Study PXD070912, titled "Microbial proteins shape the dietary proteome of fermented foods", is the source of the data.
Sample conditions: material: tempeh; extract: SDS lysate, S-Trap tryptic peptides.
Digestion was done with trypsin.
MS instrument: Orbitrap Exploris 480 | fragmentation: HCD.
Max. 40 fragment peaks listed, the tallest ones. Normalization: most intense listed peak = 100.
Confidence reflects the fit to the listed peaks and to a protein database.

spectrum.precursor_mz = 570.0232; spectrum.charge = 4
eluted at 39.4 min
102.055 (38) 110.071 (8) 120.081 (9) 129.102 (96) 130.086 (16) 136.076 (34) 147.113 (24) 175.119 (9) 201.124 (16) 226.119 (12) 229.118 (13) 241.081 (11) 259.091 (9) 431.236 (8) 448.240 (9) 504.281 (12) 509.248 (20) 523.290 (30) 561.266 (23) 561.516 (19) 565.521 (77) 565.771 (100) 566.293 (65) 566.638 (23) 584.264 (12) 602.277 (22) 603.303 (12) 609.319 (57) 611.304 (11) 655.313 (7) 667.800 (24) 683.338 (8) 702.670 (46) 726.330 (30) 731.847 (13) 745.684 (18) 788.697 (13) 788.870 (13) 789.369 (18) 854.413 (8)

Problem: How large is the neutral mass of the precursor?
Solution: The calculation (m/z − 1.00728) × 4 returns 2276.064 Da.

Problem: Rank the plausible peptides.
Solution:
  EGKDATVNKMGEYKDYTAEK, probability 0.99

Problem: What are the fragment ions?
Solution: 147.113 is y1+ +K, 448.240 is y4+ +TAE, 611.304 is y5+ +Y, 726.330 is y6+ +D, 509.248 is y8++ +YK, 667.800 is y11++ +MGE, 731.847 is y12++ +K, 788.870 is y13++ +N, 602.277 is b6+, 129.102 is y1-H2O+, 130.086 is y1-NH3+, 584.264 is b6-H2O+, 683.338 is b7-H2O+, 102.055 is a1+, 565.521 is p-H2O++++, 565.771 is p-NH3++++, 201.124 is int. TV, 136.076 is imm Y, 789.369 is y13++ M+1